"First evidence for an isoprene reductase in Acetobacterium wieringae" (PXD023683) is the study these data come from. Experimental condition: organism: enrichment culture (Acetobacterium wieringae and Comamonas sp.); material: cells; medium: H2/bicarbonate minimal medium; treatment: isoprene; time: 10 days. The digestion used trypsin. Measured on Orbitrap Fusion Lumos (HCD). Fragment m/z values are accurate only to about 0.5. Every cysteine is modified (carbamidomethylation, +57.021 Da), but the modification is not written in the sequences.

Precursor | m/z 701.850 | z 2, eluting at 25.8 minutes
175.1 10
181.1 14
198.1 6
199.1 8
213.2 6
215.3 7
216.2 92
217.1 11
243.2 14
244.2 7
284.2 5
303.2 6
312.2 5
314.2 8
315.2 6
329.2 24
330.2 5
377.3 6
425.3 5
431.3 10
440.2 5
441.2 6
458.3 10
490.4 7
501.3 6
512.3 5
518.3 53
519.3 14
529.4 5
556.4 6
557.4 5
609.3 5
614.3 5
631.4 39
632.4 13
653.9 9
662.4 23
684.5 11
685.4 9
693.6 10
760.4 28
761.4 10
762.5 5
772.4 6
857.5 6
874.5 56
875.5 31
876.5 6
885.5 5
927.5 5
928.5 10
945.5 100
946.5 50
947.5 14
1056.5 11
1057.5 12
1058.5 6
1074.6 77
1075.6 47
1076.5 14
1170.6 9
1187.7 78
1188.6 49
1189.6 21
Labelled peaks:
175.1 y_1
303.2 y_2
431.3 y_3
518.3 y_4
631.4 y_5
760.4 y_6
874.5 y_7
945.5 y_8
1074.6 y_9
1187.7 y_10
216.2 b_2
329.2 b_3
458.3 b_4
529.4 b_5
772.4 b_7
885.5 b_8
614.3 y_5-NH3
927.5 y_8-H2O
928.5 y_8-NH3
1056.5 y_9-H2O
1057.5 y_9-NH3
1170.6 y_10-NH3
198.1 b_2-H2O
199.1 b_2-NH3
312.2 b_3-NH3
440.2 b_4-H2O
441.2 b_4-NH3
512.3 b_5-NH3
519.3 y_4 isotope
632.4 y_5 isotope
761.4 y_6 isotope
875.5 y_7 isotope
946.5 y_8 isotope
1058.5 y_9-NH3 isotope
1075.6 y_9 isotope
1188.6 y_10 isotope
Possible sequences:
1. SQLEANEISQQR: confident, 99%
Mods: none; Monoisotopic mass: 1401.6848 Da; Explained intensity: 78%; Bonds covered: 10 of 11; Neutral mass: 1401.685 Da; Residues whose order the peaks leave open: S1-Q2